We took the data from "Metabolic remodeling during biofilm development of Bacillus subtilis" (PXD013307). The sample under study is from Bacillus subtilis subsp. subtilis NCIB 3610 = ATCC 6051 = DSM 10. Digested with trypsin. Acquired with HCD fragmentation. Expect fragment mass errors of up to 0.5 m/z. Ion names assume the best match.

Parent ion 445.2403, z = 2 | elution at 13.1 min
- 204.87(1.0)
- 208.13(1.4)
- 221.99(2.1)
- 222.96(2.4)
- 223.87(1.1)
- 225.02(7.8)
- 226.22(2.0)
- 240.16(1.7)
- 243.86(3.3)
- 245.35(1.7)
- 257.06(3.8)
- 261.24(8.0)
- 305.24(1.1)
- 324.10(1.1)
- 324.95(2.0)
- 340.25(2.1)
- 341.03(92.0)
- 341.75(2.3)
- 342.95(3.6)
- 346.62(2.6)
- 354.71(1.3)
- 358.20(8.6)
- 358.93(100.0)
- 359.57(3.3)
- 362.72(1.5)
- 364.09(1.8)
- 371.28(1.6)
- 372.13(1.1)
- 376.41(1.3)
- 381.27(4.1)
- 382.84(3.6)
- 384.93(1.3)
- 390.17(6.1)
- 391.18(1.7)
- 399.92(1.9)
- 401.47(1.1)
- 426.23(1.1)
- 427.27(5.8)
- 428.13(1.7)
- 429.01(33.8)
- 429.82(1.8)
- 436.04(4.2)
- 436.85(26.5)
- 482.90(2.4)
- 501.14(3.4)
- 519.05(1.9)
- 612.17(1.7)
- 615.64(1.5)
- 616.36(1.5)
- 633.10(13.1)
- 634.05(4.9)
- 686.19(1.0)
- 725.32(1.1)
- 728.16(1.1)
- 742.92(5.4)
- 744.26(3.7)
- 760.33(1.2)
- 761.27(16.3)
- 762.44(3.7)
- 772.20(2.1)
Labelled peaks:
y(7) 761.27
y(6) 633.10
y(3) 261.24
y(4) 390.17
y(6) M+1 634.05
y(7)²⁺ 381.27
b(2) 257.06
y(7)-NH3 744.26
y(7) M+1 762.44
y(5)-H2O 501.14
y(4) M+1 391.18
Rank 1: KKNEEGGK
P(correct): 99%
PTMs: none
Molecular formula: C36H64N12O14
Protein match: Small ribosomal subunit protein uS3 (rpsC, P21465)
Position in protein: 211-218
Precursor neutral mass: 888.466 Da
Residues whose order the peaks leave open: N3-E4, G6-K8